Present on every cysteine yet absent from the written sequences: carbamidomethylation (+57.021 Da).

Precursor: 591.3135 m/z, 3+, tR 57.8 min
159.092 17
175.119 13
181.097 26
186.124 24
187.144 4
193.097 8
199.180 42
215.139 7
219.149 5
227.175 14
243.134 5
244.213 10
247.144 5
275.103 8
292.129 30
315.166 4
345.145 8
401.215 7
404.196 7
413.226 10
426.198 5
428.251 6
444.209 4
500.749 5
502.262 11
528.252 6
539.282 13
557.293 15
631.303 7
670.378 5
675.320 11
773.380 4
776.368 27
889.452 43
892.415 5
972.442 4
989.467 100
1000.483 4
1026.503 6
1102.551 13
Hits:
* ILEEGKIPNFETPER | confident
Chemical formula: C79H126N20O26; Monoisotopic mass: 1770.9152 Da; Mass error: +1.9 ppm; Intensity explained: 50%; Bonds covered: 8 of 14; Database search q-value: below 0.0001; Taxon: Entamoeba histolytica; Neutral mass: 1770.919 Da
Ion assignments: y1 at 175.119, internal-GK at 186.124, a2 at 199.180, internal-LE-CO at 215.139, b2 at 227.175, internal-LE at 243.134, internal-EGK at 315.166, y3 at 401.215, internal-EGKI at 428.251, internal-EEGK at 444.209, y4 at 502.262, y5 at 631.303, b6 at 670.378, y13++ at 773.380, y7 at 892.415, y8-NH3 at 972.442, y8 at 989.467, y9 at 1102.551

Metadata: Species of origin: Entamoeba histolytica HM-1:IMSS. Experimental condition: strain: HM-1:IMSS; material: trophozoites; genotype: empty vector (pEhEx-HA mock); treatment: DSP crosslinking; medium: BIS medium; extract: anti-HA co-immunoprecipitation eluate. The sample was digested using trypsin. The instrument was Orbitrap Fusion Lumos.